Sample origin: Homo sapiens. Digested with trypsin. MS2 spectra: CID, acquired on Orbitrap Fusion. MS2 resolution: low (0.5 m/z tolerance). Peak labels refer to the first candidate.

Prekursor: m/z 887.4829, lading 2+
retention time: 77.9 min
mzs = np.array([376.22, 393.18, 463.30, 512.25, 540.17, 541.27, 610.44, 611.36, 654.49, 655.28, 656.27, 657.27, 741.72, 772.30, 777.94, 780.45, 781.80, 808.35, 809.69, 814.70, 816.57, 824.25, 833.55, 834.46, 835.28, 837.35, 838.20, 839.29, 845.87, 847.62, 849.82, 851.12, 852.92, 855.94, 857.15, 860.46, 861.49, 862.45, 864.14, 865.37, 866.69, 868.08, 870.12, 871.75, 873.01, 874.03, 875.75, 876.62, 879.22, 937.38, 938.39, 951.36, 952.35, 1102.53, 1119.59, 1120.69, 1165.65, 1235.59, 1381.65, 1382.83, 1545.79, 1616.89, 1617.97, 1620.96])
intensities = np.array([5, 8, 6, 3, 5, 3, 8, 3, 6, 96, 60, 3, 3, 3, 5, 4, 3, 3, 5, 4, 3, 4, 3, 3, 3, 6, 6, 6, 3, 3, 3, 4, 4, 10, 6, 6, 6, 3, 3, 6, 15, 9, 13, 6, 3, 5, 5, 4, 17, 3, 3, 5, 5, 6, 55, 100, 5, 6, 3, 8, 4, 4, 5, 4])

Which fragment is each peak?
ion	m/z
y1 +K[TMT6plex]	376.22
y2 +S	463.30
y3 +F	610.44
y4 +K[Acetyl]	780.45
y8	1119.59
b1 +[TMT6plex]-Y	393.18
b2 +F	540.17
b3 +D	655.28
b6 +PAN	937.38
y8-NH3	1102.53
a2	512.25
p-NH3^2	879.22
y3+i	611.36

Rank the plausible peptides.
[TMT6plex]-YFDPANGK[Acetyl]FSK[TMT6plex] (high, 99%)

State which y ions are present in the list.
y1, y2, y3, y4 and y8.

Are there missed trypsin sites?
None were missed.

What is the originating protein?
Elongation factor 2 (EEF2, P13639), residues 265 to 275.

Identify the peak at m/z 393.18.
The ion b1 gives the peak at m/z 393.18; it corresponds to the first residue (Y), charge 1+.